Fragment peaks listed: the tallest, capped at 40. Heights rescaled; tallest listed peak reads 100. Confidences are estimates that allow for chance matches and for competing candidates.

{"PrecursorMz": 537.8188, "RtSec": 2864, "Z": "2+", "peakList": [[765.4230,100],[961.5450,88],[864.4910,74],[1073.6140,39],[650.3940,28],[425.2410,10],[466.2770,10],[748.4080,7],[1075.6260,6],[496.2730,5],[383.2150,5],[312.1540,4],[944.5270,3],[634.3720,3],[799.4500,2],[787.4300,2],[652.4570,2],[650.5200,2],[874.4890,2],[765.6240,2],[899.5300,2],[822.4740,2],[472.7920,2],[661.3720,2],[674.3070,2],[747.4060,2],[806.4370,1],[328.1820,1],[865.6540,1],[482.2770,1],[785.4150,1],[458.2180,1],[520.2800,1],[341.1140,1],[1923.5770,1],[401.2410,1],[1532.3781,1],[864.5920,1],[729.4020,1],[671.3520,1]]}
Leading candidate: LPVDIAYKR
Chance of being right: 99%
Modified residues: none
Intensity explained: 78%
Backbone bonds with an ion: 5 of 8
Measured neutral mass: 1073.623 Da
Order not shown by the fragments: I5-A6, Y7-R9
Labelled peaks: y_6 at 765.42; y_8 at 961.55; y_7 at 864.49; y_5 at 650.39; b_4 at 425.24; y_3 at 466.28; PVDIA internal at 496.27; y_6^2+ at 383.22; PVD internal at 312.15; y_8-NH3 at 944.53; y_6-H2O at 747.41; y_4-NH3 at 520.28

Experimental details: Derived from Homo sapiens. Sample details: material: esophageal biopsy. Digested with trypsin. Acquisition instrument: timsTOF Pro 2.